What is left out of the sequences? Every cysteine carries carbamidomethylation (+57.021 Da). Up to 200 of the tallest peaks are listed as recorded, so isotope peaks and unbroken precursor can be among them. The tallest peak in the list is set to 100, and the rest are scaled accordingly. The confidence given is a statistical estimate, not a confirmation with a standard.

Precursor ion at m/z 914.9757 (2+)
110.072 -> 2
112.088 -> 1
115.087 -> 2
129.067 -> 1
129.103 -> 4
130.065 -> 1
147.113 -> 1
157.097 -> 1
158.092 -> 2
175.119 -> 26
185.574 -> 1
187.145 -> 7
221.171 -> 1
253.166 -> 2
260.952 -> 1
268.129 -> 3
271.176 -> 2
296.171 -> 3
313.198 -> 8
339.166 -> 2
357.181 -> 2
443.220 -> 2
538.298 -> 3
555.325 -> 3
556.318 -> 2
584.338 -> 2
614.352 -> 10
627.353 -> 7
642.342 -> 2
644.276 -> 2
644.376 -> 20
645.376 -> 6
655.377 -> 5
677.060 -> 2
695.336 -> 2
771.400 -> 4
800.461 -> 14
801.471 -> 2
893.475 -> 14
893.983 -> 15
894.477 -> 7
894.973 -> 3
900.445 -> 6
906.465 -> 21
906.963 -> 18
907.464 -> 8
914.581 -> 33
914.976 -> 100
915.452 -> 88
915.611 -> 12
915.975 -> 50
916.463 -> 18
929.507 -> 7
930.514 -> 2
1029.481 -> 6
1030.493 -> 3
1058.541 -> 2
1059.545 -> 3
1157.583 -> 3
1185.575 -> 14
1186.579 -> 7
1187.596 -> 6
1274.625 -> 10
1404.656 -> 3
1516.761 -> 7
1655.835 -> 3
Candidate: (carb)-IRLESEEEGVPSTAIR
Estimated confidence: very high
Close rivals: nothing close
Mods: carbamylation on the N-terminus
Formula: C76H129N23O29
Calculated monoisotopic mass: 1827.9327 Da
Mass error: +2.3 ppm
Matched intensity: 52%
Bond coverage: 8 of 15
From protein: Cyclin-dependent kinase 1 (CDK1, P06493)
Species: Homo sapiens
Neutral mass: 1827.937 Da
Peak identities:
| m/z | ion |
|---|---|
| 112.088 | immonium R-NH3 |
| 129.103 | a_1 |
| 157.097 | b_1 |
| 158.092 | y_1-NH3 |
| 175.119 | y_1 |
| 271.176 | y_2-NH3 |
| 296.171 | b_2-NH3 |
| 313.198 | b_2 |
| 538.298 | b_4-NH3 |
| 555.325 | b_4 |
| 627.353 | y_6-NH3 |
| 644.376 | y_6 |
| 645.376 | y_6 13C |
| 771.400 | b_6 |
| 800.461 | y_8 |
| 801.471 | y_8 13C |
| 900.445 | b_7 |
| 906.465 | prec-NH3++ |
| 906.963 | prec-NH3++ 13C |
| 907.464 | prec-NH3++ 13C2 |
| 914.976 | prec++ |
| 929.507 | y_9 |
| 930.514 | y_9 13C |
| 1029.481 | b_8 |
| 1030.493 | b_8 13C |
| 1058.541 | y_10 |
| 1059.545 | y_10 13C |
| 1157.583 | a_10 |
| 1185.575 | b_10 |
| 1186.579 | b_10 13C |
| 1274.625 | y_12 |
| 1516.761 | y_14 |
| 1655.835 | y_15-NH3 |

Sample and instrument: The biological material was derived from Homo sapiens. Sample conditions: strain: HEK293T; material: cells; method: Q Exactive, data-dependent MS/MS. The protease here was trypsin. Fragmentation | HCD.